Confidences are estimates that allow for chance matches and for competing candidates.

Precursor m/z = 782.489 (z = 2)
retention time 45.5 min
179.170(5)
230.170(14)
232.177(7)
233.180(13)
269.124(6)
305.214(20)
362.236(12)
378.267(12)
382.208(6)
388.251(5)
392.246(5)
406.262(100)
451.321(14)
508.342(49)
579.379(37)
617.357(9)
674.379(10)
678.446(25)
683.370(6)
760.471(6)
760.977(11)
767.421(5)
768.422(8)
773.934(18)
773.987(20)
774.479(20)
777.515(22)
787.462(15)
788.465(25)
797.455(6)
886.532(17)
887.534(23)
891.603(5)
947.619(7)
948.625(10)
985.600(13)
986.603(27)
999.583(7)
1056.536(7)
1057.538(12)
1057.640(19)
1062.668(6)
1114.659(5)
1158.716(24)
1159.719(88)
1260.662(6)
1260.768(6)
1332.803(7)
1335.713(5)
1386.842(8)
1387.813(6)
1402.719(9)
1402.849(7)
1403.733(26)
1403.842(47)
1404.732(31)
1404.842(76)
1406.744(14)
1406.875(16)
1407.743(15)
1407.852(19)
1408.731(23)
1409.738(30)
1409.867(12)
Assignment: [+304.2071]-TPNGIVVAGK[+304.2071] 99%
Calculated monoisotopic mass: 1562.9641 Da
Share of listed intensity explained: 34%
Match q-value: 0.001
Source protein: Phosphorylase b kinase regulatory subunit beta (Phkb, Q7TSH2)
Location: 944-953
Observed mass: 1562.963 Da
Order not fixed by the main ion series: P2-N3
Peak labels: 269.124 [int(PNG)]; 305.214 [tag ion]; 378.267 [a1+]; 382.208 [int(PNGI)]; 406.262 [b1+]; 451.321 [y1+]; 508.342 [y2+]; 579.379 [y3+]; 617.357 [b3+]; 674.379 [b4+]; 678.446 [y4+]; 777.515 [y5+]; 787.462 [b5+]; 886.532 [b6+]; 947.619 [y7+]; 985.600 [b7+]; 1158.716 [y9+]

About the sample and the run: organism=Mus musculus. Experimental condition: extract: streptavidin-enriched biotinylated proteins; fraction: fraction 8. Peptides were generated by digestion with trypsin. Fragmentation type: HCD.